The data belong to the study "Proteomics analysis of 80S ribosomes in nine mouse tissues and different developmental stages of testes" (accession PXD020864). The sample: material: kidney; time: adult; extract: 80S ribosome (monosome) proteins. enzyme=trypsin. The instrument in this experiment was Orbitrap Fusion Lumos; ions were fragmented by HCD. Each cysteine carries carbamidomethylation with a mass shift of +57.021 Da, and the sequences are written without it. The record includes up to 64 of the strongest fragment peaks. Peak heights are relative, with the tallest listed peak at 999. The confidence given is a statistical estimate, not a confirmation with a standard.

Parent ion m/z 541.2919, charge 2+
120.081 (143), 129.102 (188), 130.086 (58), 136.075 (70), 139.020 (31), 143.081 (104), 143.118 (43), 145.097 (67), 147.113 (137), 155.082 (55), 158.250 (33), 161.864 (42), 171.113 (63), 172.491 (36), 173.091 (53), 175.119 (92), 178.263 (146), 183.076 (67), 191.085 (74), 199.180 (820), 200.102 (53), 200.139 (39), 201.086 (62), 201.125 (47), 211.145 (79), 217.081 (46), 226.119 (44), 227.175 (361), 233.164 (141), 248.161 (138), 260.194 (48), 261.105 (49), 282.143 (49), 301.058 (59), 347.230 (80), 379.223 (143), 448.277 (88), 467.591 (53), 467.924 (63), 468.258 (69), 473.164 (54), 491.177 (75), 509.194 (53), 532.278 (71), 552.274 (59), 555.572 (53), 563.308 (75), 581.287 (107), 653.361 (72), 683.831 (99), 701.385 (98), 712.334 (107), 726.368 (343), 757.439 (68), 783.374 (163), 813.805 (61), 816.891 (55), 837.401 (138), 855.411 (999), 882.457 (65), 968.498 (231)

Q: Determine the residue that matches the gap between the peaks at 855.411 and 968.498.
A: The distance between the peaks is 113.087, which fits the residue mass of leucine or isoleucine (L/I), 113.084.

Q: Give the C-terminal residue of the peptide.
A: Lysine, K.

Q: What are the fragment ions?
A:
ion	m/z
y1-H2O	129.10
y1-NH3	130.09
imm Y	136.08
y1	147.11
a2	199.18
int TV	201.13
int DT	217.08
b2	227.18
y2	248.16
y3	347.23
y4	448.28
y5	563.31
y6	726.37
y7-H2O	837.40
y7	855.41
y8	968.50

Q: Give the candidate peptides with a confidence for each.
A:
* LLEYDTVTK, 0.99

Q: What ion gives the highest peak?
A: m/z 855.411, ion y7, the last 7 residues (EYDTVTK), charge 1+.

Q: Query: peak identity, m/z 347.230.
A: The ion at m/z 347.230 is y3, corresponding to the last 3 residues (VTK), charge 1+.

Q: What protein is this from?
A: Adipocyte plasma membrane-associated protein (Apmap, Q9D7N9), residues 238 to 246.

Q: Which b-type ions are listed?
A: b2.